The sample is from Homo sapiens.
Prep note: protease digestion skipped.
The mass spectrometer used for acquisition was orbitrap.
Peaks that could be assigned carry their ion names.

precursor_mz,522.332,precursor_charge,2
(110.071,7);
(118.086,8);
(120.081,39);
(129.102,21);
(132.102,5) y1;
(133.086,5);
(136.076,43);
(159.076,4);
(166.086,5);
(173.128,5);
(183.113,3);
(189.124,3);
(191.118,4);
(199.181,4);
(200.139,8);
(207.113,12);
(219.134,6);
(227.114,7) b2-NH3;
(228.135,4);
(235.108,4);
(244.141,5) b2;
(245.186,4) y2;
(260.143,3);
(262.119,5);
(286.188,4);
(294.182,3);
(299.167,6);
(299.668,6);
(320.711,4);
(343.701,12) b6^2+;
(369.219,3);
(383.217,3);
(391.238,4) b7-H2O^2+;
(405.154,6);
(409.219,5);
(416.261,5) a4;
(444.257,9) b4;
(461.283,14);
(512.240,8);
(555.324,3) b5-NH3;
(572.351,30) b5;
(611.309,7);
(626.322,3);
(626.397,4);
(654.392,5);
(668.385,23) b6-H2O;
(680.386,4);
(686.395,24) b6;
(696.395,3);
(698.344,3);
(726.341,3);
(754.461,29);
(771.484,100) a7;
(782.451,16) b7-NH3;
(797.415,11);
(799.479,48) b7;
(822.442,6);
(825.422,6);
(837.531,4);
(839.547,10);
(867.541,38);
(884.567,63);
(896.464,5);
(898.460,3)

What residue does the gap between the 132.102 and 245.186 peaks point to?
The peaks are 113.084 apart, matching leucine or isoleucine (L/I) with residue mass 113.084.

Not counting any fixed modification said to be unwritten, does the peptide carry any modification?
No modifications to list.

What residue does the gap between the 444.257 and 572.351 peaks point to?
The residue matching the gap of 128.094 is lysine (K), residue mass 128.095.

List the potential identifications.
SRSLKNLIL (99%)